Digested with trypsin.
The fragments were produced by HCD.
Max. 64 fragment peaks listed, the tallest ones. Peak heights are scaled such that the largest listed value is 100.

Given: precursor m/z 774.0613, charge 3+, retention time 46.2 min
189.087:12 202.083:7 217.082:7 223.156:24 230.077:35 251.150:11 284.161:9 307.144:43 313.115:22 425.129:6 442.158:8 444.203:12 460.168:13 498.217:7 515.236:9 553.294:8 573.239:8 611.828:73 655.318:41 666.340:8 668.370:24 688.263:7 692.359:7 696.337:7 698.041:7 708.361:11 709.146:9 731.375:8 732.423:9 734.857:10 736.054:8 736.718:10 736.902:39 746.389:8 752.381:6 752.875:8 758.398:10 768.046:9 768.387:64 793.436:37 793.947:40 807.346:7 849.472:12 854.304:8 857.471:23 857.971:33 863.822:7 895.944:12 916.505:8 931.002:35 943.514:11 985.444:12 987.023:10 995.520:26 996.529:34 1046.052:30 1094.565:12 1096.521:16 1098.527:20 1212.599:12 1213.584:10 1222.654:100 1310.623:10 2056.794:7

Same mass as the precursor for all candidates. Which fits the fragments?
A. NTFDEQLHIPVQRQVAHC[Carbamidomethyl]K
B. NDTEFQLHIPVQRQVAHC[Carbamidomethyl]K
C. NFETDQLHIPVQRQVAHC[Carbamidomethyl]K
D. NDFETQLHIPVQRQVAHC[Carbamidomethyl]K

B fits best.

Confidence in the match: 99%
Peak labels:
- y2, 307.14
- y3, 444.20
- y4, 515.24
- y10, 1222.65
- y10 2+, 611.83
- y11 2+, 668.37
- y12 2+, 736.90
- y13 2+, 793.44
- y14 2+, 857.47
- y15 2+, 931.00
- y16 2+, 995.52
- y17 2+, 1046.05
- b2, 230.08
- b4, 460.17
- b8, 985.44
- b9, 1098.53
- y4-NH3, 498.22
- y16-NH3 2+, 987.02
- y18-H2O 2+, 1094.57
- b3-H2O, 313.12
- b4-H2O, 442.16
- a2, 202.08
- precursor-H2O 3+, 768.05
- precursor-NH3 3+, 768.39
- int. DT-CO, 189.09
- int. DT, 217.08
- int. LH-CO, 223.16
- int. LH, 251.15
- y14 2+ M+1, 857.97